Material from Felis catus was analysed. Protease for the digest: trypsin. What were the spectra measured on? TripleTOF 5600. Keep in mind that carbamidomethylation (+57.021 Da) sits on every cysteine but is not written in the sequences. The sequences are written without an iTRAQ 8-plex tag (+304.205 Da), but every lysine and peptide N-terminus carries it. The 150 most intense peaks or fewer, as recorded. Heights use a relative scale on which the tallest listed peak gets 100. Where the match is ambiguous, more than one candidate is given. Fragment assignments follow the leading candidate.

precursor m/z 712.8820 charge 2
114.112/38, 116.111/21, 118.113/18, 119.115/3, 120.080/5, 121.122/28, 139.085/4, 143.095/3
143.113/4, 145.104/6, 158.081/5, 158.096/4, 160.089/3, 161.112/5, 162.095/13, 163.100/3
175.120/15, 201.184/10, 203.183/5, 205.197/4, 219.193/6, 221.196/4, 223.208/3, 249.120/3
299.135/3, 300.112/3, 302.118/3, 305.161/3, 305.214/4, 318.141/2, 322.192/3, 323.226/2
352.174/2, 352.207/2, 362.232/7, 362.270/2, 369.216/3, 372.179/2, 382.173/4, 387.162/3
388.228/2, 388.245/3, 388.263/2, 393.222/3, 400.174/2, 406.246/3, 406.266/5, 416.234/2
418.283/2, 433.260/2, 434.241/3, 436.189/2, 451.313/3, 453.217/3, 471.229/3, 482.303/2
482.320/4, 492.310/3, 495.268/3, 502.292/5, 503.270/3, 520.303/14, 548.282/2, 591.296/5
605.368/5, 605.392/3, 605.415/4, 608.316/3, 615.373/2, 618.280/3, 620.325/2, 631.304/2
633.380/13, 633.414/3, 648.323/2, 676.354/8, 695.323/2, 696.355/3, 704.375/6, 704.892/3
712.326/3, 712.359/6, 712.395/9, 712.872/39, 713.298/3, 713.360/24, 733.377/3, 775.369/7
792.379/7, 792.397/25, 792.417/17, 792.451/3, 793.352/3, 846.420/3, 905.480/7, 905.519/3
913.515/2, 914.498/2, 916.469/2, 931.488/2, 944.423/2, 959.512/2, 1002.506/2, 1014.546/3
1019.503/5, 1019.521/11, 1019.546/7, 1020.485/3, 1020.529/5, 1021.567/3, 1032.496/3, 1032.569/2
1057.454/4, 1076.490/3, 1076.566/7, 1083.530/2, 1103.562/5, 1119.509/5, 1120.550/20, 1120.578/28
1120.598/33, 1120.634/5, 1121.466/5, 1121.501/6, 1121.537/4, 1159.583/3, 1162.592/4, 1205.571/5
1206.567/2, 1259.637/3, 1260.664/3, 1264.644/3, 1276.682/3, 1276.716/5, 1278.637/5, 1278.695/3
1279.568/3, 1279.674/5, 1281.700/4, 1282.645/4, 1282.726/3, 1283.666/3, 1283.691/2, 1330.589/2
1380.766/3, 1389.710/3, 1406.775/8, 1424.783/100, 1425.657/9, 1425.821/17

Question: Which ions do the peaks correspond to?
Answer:
114.11,reporter ion
116.11,reporter ion
118.11,reporter ion
119.12,reporter ion
121.12,reporter ion
175.12,y1
299.14,internal PSN
305.16,y2-NH3
305.21,cleaved tag
322.19,y2
393.22,y3
406.27,b1
492.31,a2
502.29,b2-H2O
503.27,b2-NH3
520.30,b2
591.30,y5-NH3
605.39,a3
608.32,y5
615.37,b3-H2O
633.38,b3
704.38,precursor-NH3^2+
775.37,y7-NH3
792.40,y7
905.48,y8
913.52,b6-H2O
914.50,b6-NH3
1002.51,y9-NH3
1014.55,b7-H2O
1019.52,y9
1020.53,y9 13C
1032.57,b7
1424.78,precursor

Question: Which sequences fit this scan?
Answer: TNLPSNTAFR
Match confidence: very likely

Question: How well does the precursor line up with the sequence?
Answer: The error is -16.3 ppm relative to the theoretical m/z of 712.8936.

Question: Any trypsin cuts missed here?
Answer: No, none.

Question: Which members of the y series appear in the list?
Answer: y1, y2, y3, y5, y7, y8 and y9.